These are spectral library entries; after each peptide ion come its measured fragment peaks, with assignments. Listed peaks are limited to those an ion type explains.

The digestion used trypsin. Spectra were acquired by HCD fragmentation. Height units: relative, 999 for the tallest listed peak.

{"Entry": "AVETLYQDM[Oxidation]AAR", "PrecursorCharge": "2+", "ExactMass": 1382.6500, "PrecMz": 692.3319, "peaks": {"101.071": [120, "imm. Q"],"102.055": [79, "imm. E"],"136.076": [396, "imm. Y"],"143.118": [844, "a_2"],"171.113": [663, "b_2"],"175.119": [309, "y_1"],"187.144": [95, "int TL-CO"],"213.087": [245, "int ET-H2O"],"215.138": [103, "int TL"],"229.118": [88, "int VE"],"231.099": [103, "int ET"],"244.093": [69, "int QD"],"300.155": [163, "b_3"],"383.193": [285, "b_4-H2O"],"401.202": [148, "b_4"],"407.157": [64, "int YQD"],"435.693": [128, "y_7++"],"464.228": [162, "y_4"],"496.276": [123, "b_5-H2O"],"515.257": [143, "y_5-CH4SO"],"579.254": [303, "y_5"],"643.312": [240, "y_6-CH4SO"],"683.318": [90, "precursor-H2O++"],"707.318": [552, "y_6"],"806.380": [906, "y_7-CH4SO"],"870.374": [999, "y_7"],"919.459": [211, "y_8-CH4SO"],"983.460": [378, "y_8"],"1020.512": [409, "y_9-CH4SO"],"1084.503": [328, "y_9"],"1213.545": [289, "y_10"]}}
ID confidence: almost certain

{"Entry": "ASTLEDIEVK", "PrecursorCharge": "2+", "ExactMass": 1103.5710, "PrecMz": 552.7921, "peaks": {"129.102": [651, "y_1-H2O"],"130.086": [392, "y_1-NH3"],"131.081": [208, "a_2"],"147.113": [708, "y_1"],"159.076": [200, "b_2"],"242.113": [358, "b_3-H2O"],"246.181": [317, "y_2"],"357.212": [112, "y_3-H2O"],"358.161": [163, "int LED"],"375.222": [134, "y_3"],"423.229": [128, "y_7++"],"487.205": [130, "int EDIE"],"488.311": [217, "y_4"],"603.337": [382, "y_5"],"714.375": [131, "y_6-H2O"],"732.376": [999, "y_6"],"845.463": [604, "y_7"],"946.510": [250, "y_8"]}}
ID confidence: almost certain

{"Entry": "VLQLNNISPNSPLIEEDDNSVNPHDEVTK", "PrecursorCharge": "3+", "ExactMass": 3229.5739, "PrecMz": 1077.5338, "peaks": {"101.071": [476, "imm. Q"],"129.102": [81, "y_1-H2O"],"185.165": [315, "a_2"],"213.161": [339, "b_2"],"229.093": [135, "int NN"],"242.150": [276, "int LQ"],"248.161": [146, "y_2"],"299.134": [202, "int SPN"],"341.219": [999, "b_3"],"342.178": [169, "int LNN"],"356.193": [99, "int QLN"],"386.165": [117, "int SPNS"],"454.303": [137, "b_4"],"470.234": [86, "y_8++"],"476.271": [259, "y_4"],"509.271": [81, "int PNSPL"],"568.346": [112, "b_5"],"578.257": [106, "int PHDEV"],"591.295": [211, "y_5"],"622.353": [129, "int PNSPLI"],"665.361": [229, "b_6-NH3"],"682.393": [182, "b_6"],"728.357": [158, "y_6"],"778.436": [188, "b_7-NH3"],"795.472": [279, "b_7"],"825.407": [847, "y_7"],"865.484": [100, "b_8-NH3"],"939.452": [404, "y_8"],"1025.970": [242, "y_18++"],"1026.477": [343, "y_18++ 13C"],"1038.506": [105, "y_9"],"1069.492": [116, "y_19++"],"1125.546": [154, "y_10"],"1166.534": [219, "y_21-NH3++"],"1175.062": [417, "y_21++"],"1209.545": [118, "y_22-H2O++"],"1218.572": [457, "y_22++"],"1239.593": [218, "y_11"],"1354.615": [185, "y_12"],"1469.633": [119, "y_13"],"1470.631": [125, "y_13 13C"],"1598.679": [139, "y_14"],"1727.723": [253, "y_15"]}}
ID confidence: almost certain

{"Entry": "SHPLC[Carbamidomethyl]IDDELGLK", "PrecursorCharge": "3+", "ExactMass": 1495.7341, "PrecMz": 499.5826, "peaks": {"102.055": [157, "imm. E"],"110.071": [553, "imm. H"],"129.102": [494, "y_1-H2O"],"130.087": [390, "y_1-NH3"],"133.043": [337, "imm. C(cam)"],"147.112": [885, "y_1"],"225.098": [677, "b_2"],"260.197": [213, "y_2"],"271.176": [199, "y_5-H2O++"],"298.135": [168, "b_5++"],"317.217": [486, "y_3"],"371.173": [466, "int PLC[Carbamidomethyl]"],"430.302": [414, "y_4"],"435.237": [451, "b_4"],"559.346": [179, "y_5"],"567.270": [204, "a_5"],"595.265": [999, "b_5"],"674.374": [491, "y_6"],"771.382": [222, "y_7-H2O"],"789.396": [885, "y_7"],"902.477": [220, "y_8"]}}
ID confidence: almost certain

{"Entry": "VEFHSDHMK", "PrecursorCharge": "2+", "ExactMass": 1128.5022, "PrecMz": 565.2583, "peaks": {"102.055": [200, "imm. E"],"104.053": [250, "imm. M"],"110.072": [590, "imm. H"],"120.081": [374, "imm. F"],"129.102": [818, "y_1-H2O"],"130.086": [423, "y_1-NH3"],"147.113": [841, "y_1"],"201.123": [999, "a_2"],"229.118": [851, "b_2"],"257.138": [117, "int FH-CO"],"269.107": [166, "int HM"],"278.153": [358, "y_2"],"285.134": [247, "int FH"],"340.125": [180, "int HSD"],"368.663": [245, "y_6-H2O++"],"377.667": [541, "y_6++"],"415.211": [434, "y_3"],"426.683": [182, "b_7++"],"442.199": [264, "y_7-H2O++"],"451.202": [609, "y_7++"],"485.252": [136, "a_4"],"506.718": [358, "y_8-H2O++"],"513.245": [107, "b_4"],"515.723": [302, "y_8++"],"530.240": [123, "y_4"],"556.254": [245, "precursor-H2O++"],"599.258": [101, "y_5-H2O"],"617.270": [871, "y_5"],"715.301": [207, "b_6"],"736.317": [146, "y_6-H2O"],"754.328": [585, "y_6"],"852.365": [297, "b_7"],"901.399": [674, "y_7"],"983.401": [108, "b_8"]}}
ID confidence: almost certain